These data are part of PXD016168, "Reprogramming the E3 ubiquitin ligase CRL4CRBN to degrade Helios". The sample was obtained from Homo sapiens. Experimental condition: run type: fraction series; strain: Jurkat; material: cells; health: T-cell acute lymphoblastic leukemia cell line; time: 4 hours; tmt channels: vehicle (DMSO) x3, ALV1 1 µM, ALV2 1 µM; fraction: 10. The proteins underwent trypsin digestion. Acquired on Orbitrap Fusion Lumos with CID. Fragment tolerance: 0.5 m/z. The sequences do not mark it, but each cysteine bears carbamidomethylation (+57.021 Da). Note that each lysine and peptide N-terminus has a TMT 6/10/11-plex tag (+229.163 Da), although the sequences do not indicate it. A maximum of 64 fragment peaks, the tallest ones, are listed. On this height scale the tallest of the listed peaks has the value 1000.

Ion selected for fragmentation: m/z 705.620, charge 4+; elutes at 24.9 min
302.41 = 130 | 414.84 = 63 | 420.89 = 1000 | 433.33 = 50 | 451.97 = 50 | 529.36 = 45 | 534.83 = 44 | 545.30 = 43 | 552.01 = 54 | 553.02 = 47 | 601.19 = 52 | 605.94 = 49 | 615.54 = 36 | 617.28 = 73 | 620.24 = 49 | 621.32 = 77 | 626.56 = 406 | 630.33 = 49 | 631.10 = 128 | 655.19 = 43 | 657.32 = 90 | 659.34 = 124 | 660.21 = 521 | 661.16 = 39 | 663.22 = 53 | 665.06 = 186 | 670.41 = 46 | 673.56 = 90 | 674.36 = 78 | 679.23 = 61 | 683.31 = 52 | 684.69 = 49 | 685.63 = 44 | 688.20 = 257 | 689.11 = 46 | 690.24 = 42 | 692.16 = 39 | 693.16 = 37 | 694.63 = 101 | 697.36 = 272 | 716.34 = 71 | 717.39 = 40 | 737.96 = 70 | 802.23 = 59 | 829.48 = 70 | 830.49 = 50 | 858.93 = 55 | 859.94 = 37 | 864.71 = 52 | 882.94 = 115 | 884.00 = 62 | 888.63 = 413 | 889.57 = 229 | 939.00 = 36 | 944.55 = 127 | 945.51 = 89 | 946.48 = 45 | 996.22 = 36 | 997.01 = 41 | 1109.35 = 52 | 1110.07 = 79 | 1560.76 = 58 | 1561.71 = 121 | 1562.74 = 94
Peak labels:
- y3 2+, 302.41
- y2, 433.33
- y6 2+, 451.97
- b3, 545.30
- b4, 659.34
- b10-H2O 2+, 665.06
- b10 2+, 673.56
- y8 2+, 688.20
- b5, 716.34
- b5 M+1, 717.39
- b6, 829.48
- b7, 944.55
- b7 M+1, 945.51
- y13 2+, 996.22
- b16 2+, 1109.35
- b12, 1560.76
ID: GEENGIDCNQVDKPSDR[Methyl]GK - 0.90
Cleavages seen: 11 of 18
Protein: Ubiquitin-associated protein 2 (UBAP2, Q5T6F2)
Protein positions: 150-168
Species: Homo sapiens
Order not shown by the fragments: G1-E3, C8-Q10, P14-D16, G18-K19